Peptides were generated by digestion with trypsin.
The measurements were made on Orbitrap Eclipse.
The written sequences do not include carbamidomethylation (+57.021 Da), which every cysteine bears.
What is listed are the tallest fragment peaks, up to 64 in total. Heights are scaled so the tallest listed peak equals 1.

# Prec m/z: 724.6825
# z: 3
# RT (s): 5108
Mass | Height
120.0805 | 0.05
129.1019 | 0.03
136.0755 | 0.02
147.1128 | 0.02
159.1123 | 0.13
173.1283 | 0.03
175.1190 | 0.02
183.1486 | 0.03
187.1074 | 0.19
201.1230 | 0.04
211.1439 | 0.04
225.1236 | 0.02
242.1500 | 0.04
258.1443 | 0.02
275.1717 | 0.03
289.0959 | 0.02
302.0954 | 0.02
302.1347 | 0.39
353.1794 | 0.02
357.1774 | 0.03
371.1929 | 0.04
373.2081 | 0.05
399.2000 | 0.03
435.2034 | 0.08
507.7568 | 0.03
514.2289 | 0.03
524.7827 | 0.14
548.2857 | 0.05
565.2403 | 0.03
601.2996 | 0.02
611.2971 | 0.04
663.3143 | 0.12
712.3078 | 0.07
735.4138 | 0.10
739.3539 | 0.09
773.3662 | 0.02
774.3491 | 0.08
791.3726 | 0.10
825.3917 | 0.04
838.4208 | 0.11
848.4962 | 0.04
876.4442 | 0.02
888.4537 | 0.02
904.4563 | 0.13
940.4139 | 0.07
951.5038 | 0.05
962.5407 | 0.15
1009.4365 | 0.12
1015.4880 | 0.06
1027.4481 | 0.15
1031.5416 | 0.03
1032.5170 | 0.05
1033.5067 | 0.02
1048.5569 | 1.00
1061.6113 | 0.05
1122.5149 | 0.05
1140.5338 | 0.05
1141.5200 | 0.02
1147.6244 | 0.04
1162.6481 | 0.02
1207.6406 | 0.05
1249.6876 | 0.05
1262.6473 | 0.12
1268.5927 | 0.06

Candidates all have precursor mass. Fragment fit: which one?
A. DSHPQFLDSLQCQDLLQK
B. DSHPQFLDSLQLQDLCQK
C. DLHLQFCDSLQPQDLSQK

Selected: B, DSHPQFLDSLQLQDLCQK.

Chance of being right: 0.99
What each peak is: 147.1128 y1+ | 275.1717 y2+ | 435.2034 y3+ | 548.2857 y4+ | 663.3143 y5+ | 791.3726 y6+ | 904.4563 y7+ | 1032.5170 y8+ | 565.2403 b5+ | 712.3078 b6+ | 825.3917 b7+ | 940.4139 b8+ | 1027.4481 b9+ | 514.2289 b9++ | 1140.5338 b10+ | 1268.5927 b11+ | 129.1019 y1-H2O+ | 258.1443 y2-NH3+ | 773.3662 y6-H2O+ | 774.3491 y6-NH3+ | 1015.4880 y8-NH3+ | 507.7568 y8-H2O++ | 1009.4365 b9-H2O+ | 1122.5149 b10-H2O+ | 357.1774 internal-LQD | 601.2996 internal-PQFLD | 120.0805 imm. F
Probably mixed in: SVDVPLVQSWYR [z=2] - 175.1190 y1+ | 187.1074 b2+ | 302.1347 b3+ | 611.2971 y4+ | 739.3539 y5+ | 838.4208 y6+ | 951.5038 y7+ | 1048.5569 y8+ | 1147.6244 y9+ | 1262.6473 y10+